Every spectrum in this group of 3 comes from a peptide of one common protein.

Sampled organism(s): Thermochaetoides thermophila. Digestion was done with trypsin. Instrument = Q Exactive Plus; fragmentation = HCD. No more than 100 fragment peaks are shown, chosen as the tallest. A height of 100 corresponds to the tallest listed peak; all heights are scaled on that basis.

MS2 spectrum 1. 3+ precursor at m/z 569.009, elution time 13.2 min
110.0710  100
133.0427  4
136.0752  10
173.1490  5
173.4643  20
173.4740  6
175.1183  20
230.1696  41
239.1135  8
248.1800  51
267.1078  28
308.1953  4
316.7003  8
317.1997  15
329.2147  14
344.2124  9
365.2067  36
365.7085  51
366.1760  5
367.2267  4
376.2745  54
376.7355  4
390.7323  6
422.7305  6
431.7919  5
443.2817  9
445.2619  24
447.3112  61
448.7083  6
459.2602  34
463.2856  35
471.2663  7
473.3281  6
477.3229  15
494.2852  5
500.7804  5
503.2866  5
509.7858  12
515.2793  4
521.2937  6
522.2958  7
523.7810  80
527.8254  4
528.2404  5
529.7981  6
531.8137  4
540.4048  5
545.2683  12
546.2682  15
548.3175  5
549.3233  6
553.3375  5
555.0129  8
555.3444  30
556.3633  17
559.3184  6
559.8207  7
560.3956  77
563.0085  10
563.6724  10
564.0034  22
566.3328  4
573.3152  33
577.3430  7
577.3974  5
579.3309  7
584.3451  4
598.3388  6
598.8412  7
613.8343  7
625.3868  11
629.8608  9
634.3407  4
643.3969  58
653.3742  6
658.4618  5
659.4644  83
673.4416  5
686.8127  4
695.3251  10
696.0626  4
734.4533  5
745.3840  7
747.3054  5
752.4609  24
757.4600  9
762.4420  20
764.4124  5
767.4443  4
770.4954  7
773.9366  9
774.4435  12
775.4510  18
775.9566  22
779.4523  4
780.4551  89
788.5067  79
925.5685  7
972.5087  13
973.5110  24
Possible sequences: {"[+229.1629]-NVLSHHEVLAK[+229.1629]": 0.99}
Annotated peaks: {"H immonium": 110.0710, "b5": 780.4551, "y4": 659.4644, "b7 2+": 523.7810, "y5": 788.5067, "y3": 560.3956, "y2": 447.3112, "b4": 643.3969, "y1": 376.2745, "intact tag": 230.1696, "y6 2+": 463.2856, "b6 2+": 459.2602, "b8 2+": 573.3152, "int. HE": 267.1078, "a5": 752.4609, "b5-H2O": 762.4420, "b3": 556.3633, "b4-H2O": 625.3868, "parent-H2O 3+": 563.0085, "b1": 344.2124, "b9 2+": 629.8608, "b2": 443.2817, "int. HE-CO": 239.1135, "y5-H2O": 770.4954, "y6": 925.5685, "b5 2+": 390.7323, "int. HEV": 366.1760, "y7 2+": 531.8137}

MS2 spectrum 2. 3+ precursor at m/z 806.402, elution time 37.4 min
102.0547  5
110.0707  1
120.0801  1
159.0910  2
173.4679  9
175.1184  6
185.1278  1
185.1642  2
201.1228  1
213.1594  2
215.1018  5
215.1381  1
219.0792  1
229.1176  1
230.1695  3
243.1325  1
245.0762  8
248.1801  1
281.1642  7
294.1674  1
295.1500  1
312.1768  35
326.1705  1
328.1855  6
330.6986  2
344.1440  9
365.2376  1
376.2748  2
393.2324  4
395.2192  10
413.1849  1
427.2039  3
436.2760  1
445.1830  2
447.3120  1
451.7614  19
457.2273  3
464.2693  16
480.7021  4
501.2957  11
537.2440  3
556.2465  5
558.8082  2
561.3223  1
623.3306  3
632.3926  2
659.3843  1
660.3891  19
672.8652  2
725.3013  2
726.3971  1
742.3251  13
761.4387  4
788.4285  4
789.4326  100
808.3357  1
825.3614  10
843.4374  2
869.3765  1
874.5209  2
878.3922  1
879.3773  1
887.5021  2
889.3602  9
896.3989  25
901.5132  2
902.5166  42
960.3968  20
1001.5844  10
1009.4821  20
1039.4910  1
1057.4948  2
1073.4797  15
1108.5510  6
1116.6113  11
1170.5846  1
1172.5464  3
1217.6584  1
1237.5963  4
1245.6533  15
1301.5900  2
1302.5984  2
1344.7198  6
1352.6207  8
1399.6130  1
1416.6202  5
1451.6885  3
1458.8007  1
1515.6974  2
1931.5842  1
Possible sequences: {"[+229.1629]-YAPVEIVDEVIAM[+15.9949]WEDHR": 0.99}
Annotated peaks: {"b5": 789.4326, "b6": 902.5166, "y2": 312.1768, "y7-CH4SO": 896.3989, "y7": 960.3968, "y8-CH4SO": 1009.4821, "b4": 660.3891, "b2": 464.2693, "y8": 1073.4797, "b9": 1245.6533, "y5": 742.3251, "b8": 1116.6113, "y6-CH4SO": 825.3614, "b7": 1001.5844, "y6": 889.3602, "int. VDE": 344.1440, "int. DE": 245.0762, "y11-CH4SO": 1352.6207, "b10": 1344.7198, "y1": 175.1184, "y9-CH4SO": 1108.5510, "int. IVD": 328.1855, "int. VD": 215.1018, "y11": 1416.6202, "E immonium": 102.0547, "y4": 556.2465, "a5": 761.4387, "b1": 393.2324, "y7 2+": 480.7021, "y10-CH4SO": 1237.5963, "int. EIVD": 457.2273, "y12-CH4SO": 1451.6885, "y3": 427.2039, "y9": 1172.5464, "y8 2+": 537.2440, "intact tag": 230.1695, "y12": 1515.6974, "y10 iso1": 1302.5984, "y10": 1301.5900, "a6": 874.5209, "a4": 632.3926, "int. IV-CO": 185.1642, "W immonium": 159.0910, "y6 2+": 445.1830, "int. IV": 213.1594, "y5-NH3": 725.3013, "int. PVE": 326.1705, "int. VE": 229.1176, "b3": 561.3223, "y6-CH4SO 2+": 413.1849, "a2": 436.2760, "a1": 365.2376, "int. IA": 185.1278, "a9": 1217.6584, "y2-H2O": 294.1674, "H immonium": 110.0707, "int. AM[+15.9949]": 219.0792, "int. VE-CO": 201.1228, "y2-NH3": 295.1500, "int. EI-CO": 215.1381, "int. EI": 243.1325}

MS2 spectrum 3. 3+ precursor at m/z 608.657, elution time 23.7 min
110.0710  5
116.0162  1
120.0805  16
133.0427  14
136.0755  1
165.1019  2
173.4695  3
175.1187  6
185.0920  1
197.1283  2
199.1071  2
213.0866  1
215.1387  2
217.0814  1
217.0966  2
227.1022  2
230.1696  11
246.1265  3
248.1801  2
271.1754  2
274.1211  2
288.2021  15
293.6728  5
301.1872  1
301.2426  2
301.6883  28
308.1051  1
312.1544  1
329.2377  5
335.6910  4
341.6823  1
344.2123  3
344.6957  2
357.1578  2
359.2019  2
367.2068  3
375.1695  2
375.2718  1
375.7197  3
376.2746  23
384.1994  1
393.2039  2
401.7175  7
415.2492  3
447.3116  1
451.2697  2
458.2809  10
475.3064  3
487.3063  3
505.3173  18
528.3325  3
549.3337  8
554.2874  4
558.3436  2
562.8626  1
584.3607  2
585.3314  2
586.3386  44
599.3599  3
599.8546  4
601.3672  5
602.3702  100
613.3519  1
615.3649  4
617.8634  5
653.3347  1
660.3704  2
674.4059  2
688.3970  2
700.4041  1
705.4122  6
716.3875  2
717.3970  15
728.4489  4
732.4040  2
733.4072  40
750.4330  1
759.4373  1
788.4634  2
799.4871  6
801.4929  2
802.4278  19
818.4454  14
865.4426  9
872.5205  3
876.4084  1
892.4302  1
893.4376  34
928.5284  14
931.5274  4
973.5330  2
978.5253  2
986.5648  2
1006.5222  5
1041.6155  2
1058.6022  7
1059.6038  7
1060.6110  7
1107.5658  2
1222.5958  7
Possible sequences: {"[+229.1629]-VEQFC[+57.0215]ITDPEK[+229.1629]": 0.99}
Annotated peaks: {"y3": 602.3702, "b3": 586.3386, "b4": 733.4072, "b5": 893.4376, "y3 2+": 301.6883, "y1": 376.2746, "y2": 505.3173, "F immonium": 120.0805, "y4": 717.3970, "y5": 818.4454, "C(cam) immonium": 133.0427, "intact tag": 230.1696, "b2": 458.2809, "a5": 865.4426, "b8": 1222.5958, "a4": 705.4122, "b6": 1006.5222, "b1": 329.2377, "y6": 931.5274, "int. C[+57.0215]I-CO": 246.1265, "y2-H2O": 487.3063, "int. C[+57.0215]IT-H2O": 357.1578, "a3": 558.3436, "a6": 978.5253, "y4 2+": 359.2019, "int. PE-CO": 199.1071, "int. IT": 215.1387, "y3-H2O": 584.3607, "int. C[+57.0215]IT": 375.1695, "int. PE": 227.1022, "a1": 301.2426, "int. C[+57.0215]I": 274.1211, "b7": 1107.5658, "int. IT-H2O": 197.1283, "b4-NH3": 716.3875, "int. DP-CO": 185.0920, "int. DP": 213.0866, "b5-NH3": 876.4084, "int. FC[+57.0215]": 308.1051, "int. TD": 217.0814}

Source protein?
serine--tRNA ligase (CTHT_0028030, G0S7G2, Chaetomium thermophilum).

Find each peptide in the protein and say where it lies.
YAPVEIVDEVIAMWEDHR (26-43), NVLSHHEVLAK (132-142), VEQFCITDPEK (281-291).

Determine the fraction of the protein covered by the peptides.
9%, that is 40 of 439 residues.